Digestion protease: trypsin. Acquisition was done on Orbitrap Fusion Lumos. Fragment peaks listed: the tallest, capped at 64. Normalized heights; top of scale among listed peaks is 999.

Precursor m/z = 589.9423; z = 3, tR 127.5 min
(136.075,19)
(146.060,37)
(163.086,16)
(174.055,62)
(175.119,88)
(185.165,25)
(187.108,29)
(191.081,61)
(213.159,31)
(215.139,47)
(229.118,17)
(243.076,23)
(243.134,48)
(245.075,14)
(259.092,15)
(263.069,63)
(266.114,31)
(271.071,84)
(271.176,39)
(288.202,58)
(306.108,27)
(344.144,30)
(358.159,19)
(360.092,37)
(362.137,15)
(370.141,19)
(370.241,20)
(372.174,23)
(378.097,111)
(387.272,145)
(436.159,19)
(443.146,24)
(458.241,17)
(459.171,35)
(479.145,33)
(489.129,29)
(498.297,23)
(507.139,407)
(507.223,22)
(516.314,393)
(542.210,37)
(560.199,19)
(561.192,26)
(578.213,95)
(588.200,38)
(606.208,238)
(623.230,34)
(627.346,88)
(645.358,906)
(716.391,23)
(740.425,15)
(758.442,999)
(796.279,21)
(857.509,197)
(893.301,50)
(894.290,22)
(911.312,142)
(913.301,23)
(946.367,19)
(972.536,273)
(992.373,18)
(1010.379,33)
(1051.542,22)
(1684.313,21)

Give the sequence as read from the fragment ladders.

Neutral mass 1766.805 Da (precursor m/z 589.9423, 3+).

y series, C-terminal residue first, counted from water plus a proton (19.018):
y1 175.119: +156.101 = R
y2 288.202: +113.083 = L/I
y3 387.272: +99.070 = V
y4 516.314: +129.042 = E
y5 645.358: +129.044 = E
y6 758.442: +113.084 = L/I
y7 857.509: +99.067 = V
y8 972.536: +115.027 = D
Gap from the last y ion to MH+: 795.28 = a stretch of undetermined residues

b ladder from the N-terminus, baseline proton = 1.007:
b2 263.069: +262.062 = perhaps D + M(+15.99), or M + M (order unknown)
b3 378.097: +115.028 = D
b4 507.139: +129.042 = E
b5 606.208: +99.069 = V
b6 796.279: +190.071 = W(+3.99)
b7 911.312: +115.033 = D
b8 1010.379: +99.067 = V

Partial sequence: [gap 262.062]DEVW(kyn)DVLEEVLR. Mass does not tell L from I, so L stands for either.

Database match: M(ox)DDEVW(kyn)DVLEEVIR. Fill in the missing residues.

262.062 Da is M(ox)D, whose residues add up to 262.062.
Whole peptide: calculated 1766.803 Da, measured 1766.805.

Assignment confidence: 90%
Fragment ions:
y1: 175.119
y2: 288.202
y3: 387.272
y4: 516.314
y5: 645.358
y6: 758.442
y7: 857.509
y8: 972.536
b2: 263.069
b3: 378.097
b4: 507.139
b5: 606.208
b6: 796.279
b7: 911.312
b8: 1010.379
y2-NH3: 271.176
y3-NH3: 370.241
y5-H2O: 627.346
y6-H2O: 740.425
b4-H2O: 489.129
b5-CH4SO: 542.210
b5-H2O: 588.200
b7-H2O: 893.301
b8-H2O: 992.373
a4: 479.145
a5: 578.213
int. VL-CO: 185.165
int. VL: 213.159
int. LE-CO: 215.139
int. EV: 229.118
int. LE: 243.134
int. DE: 245.075
int. EE: 259.092
int. W(kyn)D: 306.108
int. DEV: 344.144
int. EEV: 358.159
int. LEE: 372.174
int. DDEV: 459.171